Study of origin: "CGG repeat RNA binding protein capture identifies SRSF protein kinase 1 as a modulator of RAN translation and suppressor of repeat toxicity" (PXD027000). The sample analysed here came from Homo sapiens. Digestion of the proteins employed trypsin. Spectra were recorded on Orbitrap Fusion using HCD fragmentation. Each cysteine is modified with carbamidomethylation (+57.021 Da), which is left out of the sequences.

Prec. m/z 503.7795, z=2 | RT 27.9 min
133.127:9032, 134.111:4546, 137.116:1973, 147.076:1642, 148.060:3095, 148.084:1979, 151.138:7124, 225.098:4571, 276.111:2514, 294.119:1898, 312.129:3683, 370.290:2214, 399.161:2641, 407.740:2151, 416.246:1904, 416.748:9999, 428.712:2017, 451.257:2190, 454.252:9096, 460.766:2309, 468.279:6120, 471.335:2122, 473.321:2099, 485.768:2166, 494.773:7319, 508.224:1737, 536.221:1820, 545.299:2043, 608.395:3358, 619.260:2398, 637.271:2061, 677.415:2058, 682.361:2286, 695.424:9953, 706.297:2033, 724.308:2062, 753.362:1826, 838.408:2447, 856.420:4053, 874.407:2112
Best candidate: SSHSHTSK[+4.0251]K[+4.0251] 0.99
PTMs: a SILAC label on K8 and a SILAC label on K9
Elemental formula: C40H59[2H]8N15O15
Precursor error: +0.1 ppm
Bond coverage: 7 of 8
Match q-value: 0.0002
Source protein: Peptidyl-prolyl cis-trans isomerase-like 4 (PPIL4, Q8WUA2)
Location: 376-384
Protein's organism: Homo sapiens
Measured neutral mass: 1005.544 Da
Residues whose order the peaks leave open: none
Assigned peaks:
- y1-18, 133.127
- y1-17, 134.111
- a2, 147.076
- y1, 151.138
- SH internal, 225.098
- b3-18, 294.119
- b3, 312.129
- y3, 370.290
- b4, 399.161
- y7-18^2+, 407.740
- y7^2+, 416.748
- b8^2+, 428.712
- y8-18^2+, 451.257
- y4, 471.335
- parent-18^2+, 494.773
- a5, 508.224
- b5, 536.221
- y5, 608.395
- b6-18, 619.260
- b6, 637.271
- y6-18, 677.415
- y6, 695.424
- b7-18, 706.297
- b7, 724.308
- b8-18, 838.408
- b8, 856.420